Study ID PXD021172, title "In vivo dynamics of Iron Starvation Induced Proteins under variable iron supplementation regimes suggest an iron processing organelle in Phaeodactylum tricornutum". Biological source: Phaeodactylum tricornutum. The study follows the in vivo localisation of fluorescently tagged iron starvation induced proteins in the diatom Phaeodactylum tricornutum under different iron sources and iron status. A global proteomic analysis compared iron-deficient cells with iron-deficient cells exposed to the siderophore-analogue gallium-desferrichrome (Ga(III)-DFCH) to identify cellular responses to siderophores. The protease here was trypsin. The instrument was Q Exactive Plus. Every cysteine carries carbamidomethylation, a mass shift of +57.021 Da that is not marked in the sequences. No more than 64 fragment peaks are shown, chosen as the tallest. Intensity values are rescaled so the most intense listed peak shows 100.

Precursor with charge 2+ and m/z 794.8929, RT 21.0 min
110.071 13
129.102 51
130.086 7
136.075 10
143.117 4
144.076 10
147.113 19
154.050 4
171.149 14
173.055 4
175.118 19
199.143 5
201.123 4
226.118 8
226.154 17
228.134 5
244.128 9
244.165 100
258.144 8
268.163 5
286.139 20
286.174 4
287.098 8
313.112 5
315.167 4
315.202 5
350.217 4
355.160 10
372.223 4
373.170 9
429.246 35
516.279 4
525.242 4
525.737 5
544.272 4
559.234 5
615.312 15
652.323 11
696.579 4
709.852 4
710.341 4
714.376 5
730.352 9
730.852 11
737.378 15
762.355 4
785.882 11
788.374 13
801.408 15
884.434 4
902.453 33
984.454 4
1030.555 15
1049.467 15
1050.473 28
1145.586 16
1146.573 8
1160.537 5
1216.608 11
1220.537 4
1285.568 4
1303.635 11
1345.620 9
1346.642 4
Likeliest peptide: DGLSADKTSVADGGAPK [0.99]
Modified residues: none
Chemical formula: C65H109N19O27
Calculated monoisotopic mass: 1587.7740 Da
Intensity explained: 69%
Bond coverage: 16 of 16
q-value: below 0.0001
Residues whose order the peaks leave open: none
Fragment assignments:
* 129.102 = y1-18
* 130.086 = y1-17
* 147.113 = y1
* 173.055 = b2
* 201.123 = int(LS)
* 226.118 = int(GAP)
* 226.154 = y2-18
* 244.128 = int(DK)
* 244.165 = y2
* 258.144 = a3
* 286.139 = b3
* 315.167 = int(ADK)
* 315.202 = y3
* 355.160 = b4-18
* 372.223 = y4
* 373.170 = b4
* 429.246 = y5
* 544.272 = y6
* 559.234 = b6
* 615.312 = y7
* 652.323 = y14^2
* 714.376 = y8
* 737.378 = y16^2
* 785.882 = prec-18^2
* 788.374 = b8
* 801.408 = y9
* 902.453 = y10
* 1030.555 = y11
* 1145.586 = y12
* 1160.537 = b12
* 1216.608 = y13
* 1303.635 = y14
* 1345.620 = b15